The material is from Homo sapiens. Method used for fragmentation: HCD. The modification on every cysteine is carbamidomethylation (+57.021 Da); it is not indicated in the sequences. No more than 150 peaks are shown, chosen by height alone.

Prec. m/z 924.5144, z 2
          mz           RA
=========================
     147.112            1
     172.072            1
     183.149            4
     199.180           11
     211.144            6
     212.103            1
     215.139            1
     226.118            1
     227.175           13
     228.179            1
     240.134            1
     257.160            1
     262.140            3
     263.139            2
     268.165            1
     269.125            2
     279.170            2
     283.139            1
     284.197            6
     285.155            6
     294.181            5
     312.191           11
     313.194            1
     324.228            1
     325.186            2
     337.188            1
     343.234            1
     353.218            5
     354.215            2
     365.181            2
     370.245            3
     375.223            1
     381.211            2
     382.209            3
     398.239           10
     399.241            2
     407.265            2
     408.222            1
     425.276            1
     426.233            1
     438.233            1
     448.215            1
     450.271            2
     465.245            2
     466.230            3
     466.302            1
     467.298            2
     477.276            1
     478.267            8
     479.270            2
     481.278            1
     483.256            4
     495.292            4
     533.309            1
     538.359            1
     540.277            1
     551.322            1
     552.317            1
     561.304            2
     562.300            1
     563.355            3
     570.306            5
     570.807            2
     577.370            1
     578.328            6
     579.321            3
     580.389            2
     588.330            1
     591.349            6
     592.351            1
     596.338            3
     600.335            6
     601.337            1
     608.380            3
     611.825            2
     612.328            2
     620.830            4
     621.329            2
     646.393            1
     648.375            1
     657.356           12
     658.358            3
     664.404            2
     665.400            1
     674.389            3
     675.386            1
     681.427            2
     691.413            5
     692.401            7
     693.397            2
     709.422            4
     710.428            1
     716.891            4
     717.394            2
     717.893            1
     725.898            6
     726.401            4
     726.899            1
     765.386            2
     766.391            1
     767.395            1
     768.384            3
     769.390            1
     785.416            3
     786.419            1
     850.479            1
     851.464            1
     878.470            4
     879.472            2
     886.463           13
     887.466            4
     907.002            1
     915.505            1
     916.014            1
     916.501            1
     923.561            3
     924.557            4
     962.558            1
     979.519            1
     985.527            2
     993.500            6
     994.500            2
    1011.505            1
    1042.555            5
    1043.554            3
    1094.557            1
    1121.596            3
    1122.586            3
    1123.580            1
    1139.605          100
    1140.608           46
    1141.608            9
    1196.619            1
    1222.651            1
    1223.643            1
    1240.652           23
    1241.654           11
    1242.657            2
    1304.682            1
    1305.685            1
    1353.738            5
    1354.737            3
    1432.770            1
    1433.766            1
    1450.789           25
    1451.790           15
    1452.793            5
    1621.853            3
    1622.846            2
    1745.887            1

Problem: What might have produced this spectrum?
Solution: ILGNPLTPGVTQGPQIDK
Est. probability: 99%

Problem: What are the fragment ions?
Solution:
- 1139.61: y11
- 1140.61: y11 M+1
- 1450.79: y14
- 1240.65: y12
- 1451.79: y14 M+1
- 227.18: b2
- 886.46: y8
- 657.36: y6
- 312.19: int PLT
- 1241.65: y12 M+1
- 199.18: a2
- 398.24: b4
- 1141.61: y11 M+2
- 478.27: b5-17
- 692.40: b7-17
- 285.16: int LGN
- 591.35: b6-17
- 284.20: b3
- 211.14: int PL
- 725.90: y14^2
- 600.34: y5
- 570.31: y11^2
- 1042.56: y10
- 1452.79: y14 M+2
- 294.18: int PLT-18
- 691.41: b7-18
- 1353.74: y13
- 709.42: b7
- 495.29: b5
- 183.15: int PL-28
- 887.47: y8 M+1
- 483.26: int PGVTQ
- 726.40: y14^2 M+1
- 620.83: y12^2
- 716.89: y14-18^2
- 382.21: int LGNP
- 370.25: a4
- 1122.59: y11-17
- 785.42: y7
- 262.14: y2
- 1121.60: y11-18
- 658.36: y6 M+1
- 1621.85: y16
- 1043.55: y10 M+1
- 768.38: y7-17
- 1354.74: y13 M+1
- 608.38: b6
- 1622.85: y16 M+1
- 717.39: y14-18^2 M+1
- 570.81: y11^2 M+1
- 561.30: y11-18^2
- 1242.66: y12 M+2
- 269.13: int GNP
- 985.53: y9
- 621.33: y12^2 M+1
- 381.21: b4-17
- 611.83: y12-18^2
- 479.27: b5-17 M+1
- 399.24: b4 M+1
- 612.33: y12-18^2 M+1
- 467.30: a5
- 681.43: a7
- 325.19: int NPL
- 726.90: y14^2 M+2
- 710.43: b7 M+1
- 592.35: b6-17 M+1
- 375.22: y3
- 1433.77: y14-17
- 1123.58: y11-17 M+1
- 147.11: y1
- 228.18: b2 M+1
- 601.34: y5 M+1
- 215.14: int LT
- 1432.77: y14-18
- 313.19: int PLT M+1
- 769.39: y7-17 M+1
- 786.42: y7 M+1
- 226.12: int PQ
- 540.28: int PGVTQG
- 426.23: int NPLT
- 172.07: int GN
- 962.56: b10
- 212.10: int NP
- 283.14: int QGP
- 915.51: parent-18^2
- 477.28: b5-18
- 916.01: parent-18^2 M+1
- 717.89: y14-18^2 M+2
- 1222.65: y12-18

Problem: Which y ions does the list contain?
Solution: y1, y2, y3, y5, y6, y7, y8, y9, y10, y11, y12, y13, y14 and y16.

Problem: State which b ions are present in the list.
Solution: b2, b3, b4, b5, b6, b7 and b10.

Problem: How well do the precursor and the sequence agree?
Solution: Theoretical m/z = 924.5149, thus error = -0.5 ppm.